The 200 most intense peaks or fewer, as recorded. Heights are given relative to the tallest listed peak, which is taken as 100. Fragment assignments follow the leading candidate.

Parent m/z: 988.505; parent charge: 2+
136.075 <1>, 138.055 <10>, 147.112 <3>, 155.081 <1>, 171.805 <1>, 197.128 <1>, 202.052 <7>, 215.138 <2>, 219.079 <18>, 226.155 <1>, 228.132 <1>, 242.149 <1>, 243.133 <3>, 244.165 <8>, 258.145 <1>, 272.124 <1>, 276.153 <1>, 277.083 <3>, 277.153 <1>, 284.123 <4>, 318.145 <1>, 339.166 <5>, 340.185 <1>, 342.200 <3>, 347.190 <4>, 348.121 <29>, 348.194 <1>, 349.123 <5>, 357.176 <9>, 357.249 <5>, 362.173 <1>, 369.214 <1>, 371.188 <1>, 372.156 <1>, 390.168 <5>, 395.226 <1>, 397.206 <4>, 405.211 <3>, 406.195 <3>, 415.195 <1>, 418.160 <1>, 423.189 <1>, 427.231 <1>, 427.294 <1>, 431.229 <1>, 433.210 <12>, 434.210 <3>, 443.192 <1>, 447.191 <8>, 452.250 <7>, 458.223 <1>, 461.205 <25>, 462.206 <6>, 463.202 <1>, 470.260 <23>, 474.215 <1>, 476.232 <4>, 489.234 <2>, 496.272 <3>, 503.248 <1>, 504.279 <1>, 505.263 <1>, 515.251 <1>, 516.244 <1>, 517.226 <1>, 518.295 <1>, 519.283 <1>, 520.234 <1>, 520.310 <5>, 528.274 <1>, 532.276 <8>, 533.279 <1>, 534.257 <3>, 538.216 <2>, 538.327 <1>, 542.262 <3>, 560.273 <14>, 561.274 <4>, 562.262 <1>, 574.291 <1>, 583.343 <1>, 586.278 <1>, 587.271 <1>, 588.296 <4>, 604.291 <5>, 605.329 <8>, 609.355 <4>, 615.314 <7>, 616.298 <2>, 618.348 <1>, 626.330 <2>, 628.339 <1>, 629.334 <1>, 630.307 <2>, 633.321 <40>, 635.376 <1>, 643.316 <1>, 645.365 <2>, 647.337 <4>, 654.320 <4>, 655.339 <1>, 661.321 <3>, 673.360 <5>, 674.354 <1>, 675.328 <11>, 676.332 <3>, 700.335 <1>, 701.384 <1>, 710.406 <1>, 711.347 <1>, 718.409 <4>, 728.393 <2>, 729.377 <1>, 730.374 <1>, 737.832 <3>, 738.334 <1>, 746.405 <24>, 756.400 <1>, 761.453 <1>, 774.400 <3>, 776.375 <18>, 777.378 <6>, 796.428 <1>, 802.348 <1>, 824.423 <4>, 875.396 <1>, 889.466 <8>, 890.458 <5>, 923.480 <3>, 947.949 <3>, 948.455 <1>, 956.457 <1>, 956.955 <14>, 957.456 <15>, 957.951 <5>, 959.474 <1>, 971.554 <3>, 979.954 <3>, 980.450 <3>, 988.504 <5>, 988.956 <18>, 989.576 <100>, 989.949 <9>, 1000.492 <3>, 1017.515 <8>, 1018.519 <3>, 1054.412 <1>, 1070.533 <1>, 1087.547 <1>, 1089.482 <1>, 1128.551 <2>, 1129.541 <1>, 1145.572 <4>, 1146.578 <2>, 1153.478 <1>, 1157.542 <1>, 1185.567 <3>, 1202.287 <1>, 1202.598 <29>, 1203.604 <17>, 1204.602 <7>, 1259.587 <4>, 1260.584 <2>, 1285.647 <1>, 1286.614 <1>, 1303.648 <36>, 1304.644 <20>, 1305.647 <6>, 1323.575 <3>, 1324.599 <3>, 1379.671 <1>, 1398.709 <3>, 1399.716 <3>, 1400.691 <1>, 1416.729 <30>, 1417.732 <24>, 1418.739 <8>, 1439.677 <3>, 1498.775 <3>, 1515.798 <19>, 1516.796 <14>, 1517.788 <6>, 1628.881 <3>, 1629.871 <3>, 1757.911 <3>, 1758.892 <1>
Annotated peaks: [(147.112, "y1"), (155.081, "b2-CH4SO"), (197.128, "LT-H2O internal"), (215.138, "LT internal"), (219.079, "b2"), (242.149, "QI internal"), (243.133, "EI internal"), (258.145, "y2-H2O"), (276.153, "y2"), (277.083, "M(ox)E internal"), (284.123, "b3-CH4SO"), (342.200, "EIV internal"), (347.190, "y3"), (348.121, "b3"), (348.194, "y3 isotope"), (349.123, "b3 isotope"), (372.156, "M(ox)EI-H2O internal"), (390.168, "M(ox)EI internal"), (397.206, "b4-CH4SO"), (415.195, "TGQQ internal"), (427.231, "GQQI internal"), (433.210, "a4"), (434.210, "a4 isotope"), (443.192, "b4-H2O"), (458.223, "y4-H2O"), (461.205, "b4"), (462.206, "b4 isotope"), (476.232, "y4"), (489.234, "M(ox)EIV internal"), (496.272, "b5-CH4SO"), (532.276, "a5"), (533.279, "a5 isotope"), (542.262, "b5-H2O"), (560.273, "b5"), (561.274, "b5 isotope"), (586.278, "y5-H2O"), (587.271, "y5-NH3"), (604.291, "y5"), (609.355, "b6-CH4SO"), (643.316, "y12-H2O++"), (645.365, "a6"), (673.360, "b6"), (675.328, "y6"), (676.332, "y6 isotope"), (710.406, "b7-CH4SO"), (746.405, "a7"), (756.400, "b7-H2O"), (774.400, "b7"), (776.375, "y7"), (777.378, "y7 isotope"), (889.466, "y8"), (959.474, "b9"), (988.504, "prec++"), (1000.492, "y9-NH3"), (1017.515, "y9"), (1018.519, "y9 isotope"), (1087.547, "b10"), (1128.551, "y10-NH3"), (1145.572, "y10"), (1146.578, "y10 isotope"), (1185.567, "y11-NH3"), (1202.598, "y11"), (1203.604, "y11 isotope"), (1204.602, "y11 2nd isotope"), (1286.614, "y12-NH3"), (1303.648, "y12"), (1304.644, "y12 isotope"), (1305.647, "y12 2nd isotope"), (1398.709, "y13-H2O"), (1399.716, "y13-H2O isotope"), (1416.729, "y13"), (1417.732, "y13 isotope"), (1418.739, "y13 2nd isotope"), (1498.775, "y14-NH3"), (1515.798, "y14"), (1516.796, "y14 isotope"), (1517.788, "y14 2nd isotope"), (1628.881, "y15"), (1629.871, "y15 isotope"), (1757.911, "y16")]
Interpretation: AM(ox)EIVLTGQQITAQEAEK (high)
Calculated monoisotopic mass: 1974.9932 Da | Matched intensity: 55% | Backbone bonds with an ion: 16 of 17 | Taxon: Nasonia vitripennis | Precursor neutral mass: 1974.995 Da | Residues the ladder does not order: A1-M2
Probable co-eluting peptide: YPIEHGIITNWDDM(ox)EK, charge 2, m/z 988.96; its peaks: y3 423.189, b4 503.248, y4 538.216, y8 1054.412

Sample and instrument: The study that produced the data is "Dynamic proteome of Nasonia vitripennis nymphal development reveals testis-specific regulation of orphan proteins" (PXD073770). The sample analysed here came from Nasonia vitripennis. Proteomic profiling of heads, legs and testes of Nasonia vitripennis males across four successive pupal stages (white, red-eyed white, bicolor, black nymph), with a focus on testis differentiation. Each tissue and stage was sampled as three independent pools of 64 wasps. enzyme=trypsin. What were the spectra measured on? Q Exactive HF.